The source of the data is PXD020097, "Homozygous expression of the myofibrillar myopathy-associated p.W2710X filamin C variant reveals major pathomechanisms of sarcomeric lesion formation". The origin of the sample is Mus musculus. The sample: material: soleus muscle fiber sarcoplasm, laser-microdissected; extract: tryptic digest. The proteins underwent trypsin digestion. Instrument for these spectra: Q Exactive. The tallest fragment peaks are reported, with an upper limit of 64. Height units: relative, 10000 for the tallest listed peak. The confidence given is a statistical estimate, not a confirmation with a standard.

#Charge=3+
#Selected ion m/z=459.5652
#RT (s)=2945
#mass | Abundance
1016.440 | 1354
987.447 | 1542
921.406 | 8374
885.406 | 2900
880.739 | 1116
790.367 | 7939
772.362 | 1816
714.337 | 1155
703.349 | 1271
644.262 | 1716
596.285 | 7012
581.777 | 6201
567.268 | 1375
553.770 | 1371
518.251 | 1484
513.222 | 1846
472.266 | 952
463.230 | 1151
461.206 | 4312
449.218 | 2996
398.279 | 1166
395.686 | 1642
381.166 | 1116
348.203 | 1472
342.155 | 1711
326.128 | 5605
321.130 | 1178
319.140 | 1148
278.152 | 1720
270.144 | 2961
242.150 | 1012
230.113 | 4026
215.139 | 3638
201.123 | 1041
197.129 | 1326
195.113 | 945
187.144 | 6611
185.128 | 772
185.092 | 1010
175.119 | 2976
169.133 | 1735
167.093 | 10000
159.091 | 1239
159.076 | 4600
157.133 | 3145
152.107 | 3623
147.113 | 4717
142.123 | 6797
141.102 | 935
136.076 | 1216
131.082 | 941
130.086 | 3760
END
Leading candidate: LTGAIMH[Carbamidomethyl]FGNMK
Match probability: 0.90
Bonds covered: 7 of 11
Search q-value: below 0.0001
Source protein: Myosin-7 (Myh7, Q91Z83)
Location: 352-363
Taxon: Mus musculus
Precursor neutral mass: 1375.674 Da
Marked peaks: 921.406 (y7), 790.367 (y6), 596.285 (y5), 187.144 (a2), 581.777 (y10^2+), 326.128 (int. MH[Carbamidomethyl]), 147.113 (y1), 159.076 (int. TG), 461.206 (y7^2+), 230.113 (int. TGA), 130.086 (y1-NH3), 215.139 (b2), 157.133 (int. AI-CO), 449.218 (y4), 513.222 (int. H[Carbamidomethyl]FGN), 278.152 (y2), 342.155 (int. H[Carbamidomethyl]F), 395.686 (y6^2+), 197.129 (b2-H2O), 319.140 (int. FGN), 242.150 (int. GAI), 131.082 (int. TG-CO), 185.128 (int. AI)